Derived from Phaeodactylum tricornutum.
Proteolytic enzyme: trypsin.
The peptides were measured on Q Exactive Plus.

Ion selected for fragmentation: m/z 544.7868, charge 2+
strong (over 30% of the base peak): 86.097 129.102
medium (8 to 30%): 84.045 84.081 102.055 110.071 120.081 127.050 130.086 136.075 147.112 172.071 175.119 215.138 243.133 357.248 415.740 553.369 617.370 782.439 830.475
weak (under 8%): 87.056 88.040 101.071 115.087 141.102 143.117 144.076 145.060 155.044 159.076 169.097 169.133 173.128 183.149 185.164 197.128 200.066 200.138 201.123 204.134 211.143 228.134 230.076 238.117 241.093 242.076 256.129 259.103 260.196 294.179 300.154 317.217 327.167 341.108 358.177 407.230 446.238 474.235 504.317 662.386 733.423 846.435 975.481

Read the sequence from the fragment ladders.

The precursor ion (m/z 544.7868, charge 2+) has a neutral mass of 1087.559 Da.

y series read C-terminus first; origin at water plus a proton (19.018):
y1 147.112: +128.094 = K
y2 260.196: +113.084 = L/I
y3 407.230: +147.034 = M(+15.99)
y5 617.370: +210.140 = tentatively L/I + P, order unknown
y7 846.435: +229.065 = tentatively D + N, order unknown
y8 975.481: +129.046 = E
Difference between MH+ and the last y ion: 113.09 = L/I

Start at 1.007 (a proton) and follow the b series from the N-terminus:
b2 243.133: +242.126 = tentatively E + L/I, or K + N, order unknown
b3 300.154: +57.021 = G

Across the two ladders, b 300.154 to the complement of y 617.370: 172.05 = D(+57.02)

Reading, N- to C-terminus: LEGD(cam)[210.140 Da]M(ox)LK (unresolved stretches are given as masses). Each L may be isoleucine.

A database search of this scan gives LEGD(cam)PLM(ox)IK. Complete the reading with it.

PL accounts for the 210.140 gap (calc. 210.137).
Peptide mass: 1087.558 Da (calculated).

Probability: 85%
Fragment ions: 147.112 (y1); 260.196 (y2); 407.230 (y3); 617.370 (y5); 846.435 (y7); 975.481 (y8); 243.133 (b2); 300.154 (b3); 129.102 (y1-H2O); 130.086 (y1-NH3); 553.369 (y5-CH4SO); 782.439 (y7-CH4SO); 215.138 (a2); 358.177 (int. PLM(ox)); 84.045 (immonium E-H2O); 84.081 (immonium K-NH3); 86.097 (immonium L/I); 102.055 (immonium E)